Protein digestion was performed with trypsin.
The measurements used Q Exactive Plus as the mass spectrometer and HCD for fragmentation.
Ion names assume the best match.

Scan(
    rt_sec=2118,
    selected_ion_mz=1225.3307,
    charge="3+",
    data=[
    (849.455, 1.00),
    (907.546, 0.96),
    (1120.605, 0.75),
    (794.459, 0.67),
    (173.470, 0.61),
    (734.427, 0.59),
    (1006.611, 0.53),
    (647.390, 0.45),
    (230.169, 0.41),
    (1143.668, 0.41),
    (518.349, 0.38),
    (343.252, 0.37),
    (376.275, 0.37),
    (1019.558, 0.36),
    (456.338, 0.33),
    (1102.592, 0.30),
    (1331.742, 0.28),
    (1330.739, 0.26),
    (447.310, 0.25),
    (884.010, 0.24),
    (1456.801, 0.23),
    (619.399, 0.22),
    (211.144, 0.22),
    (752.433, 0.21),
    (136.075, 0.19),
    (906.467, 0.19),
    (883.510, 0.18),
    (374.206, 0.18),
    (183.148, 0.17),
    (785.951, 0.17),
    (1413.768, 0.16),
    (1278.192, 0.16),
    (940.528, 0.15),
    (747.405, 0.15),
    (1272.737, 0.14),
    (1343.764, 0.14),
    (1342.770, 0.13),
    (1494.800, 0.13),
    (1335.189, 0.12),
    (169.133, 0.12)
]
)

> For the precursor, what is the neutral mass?
In daltons, 3672.970, from (m/z − 1.00728) × 3.

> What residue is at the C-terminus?
Lysine, K.

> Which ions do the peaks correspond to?
376.28 y1
447.31 y2
518.35 y3
647.39 y4
794.46 y5
907.55 y6
1006.61 y7
1143.67 y8
1342.77 y10
1456.80 y11
883.51 y14++
940.53 y15++
343.25 b1
456.34 b2
619.40 b3
734.43 b4
849.46 b5
906.47 b6
1019.56 b7
1120.61 b8
1330.74 b10
1102.59 b8-H2O
183.15 int. PI-CO
211.14 int. PI
374.21 int. PIY
136.08 imm(Y)
230.17 whole tag
884.01 y14++ iso1
1331.74 b10 iso1
1343.76 y10 iso1

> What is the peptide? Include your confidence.
[TMT6plex]-ILYDN[Deamidated]GLTPIYVSDNPVLNAQHVLFEAAK[TMT6plex] (confidence 99%)

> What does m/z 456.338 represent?
The signal at m/z 456.338 is annotated b2: the first 2 residues (IL), charge 1+.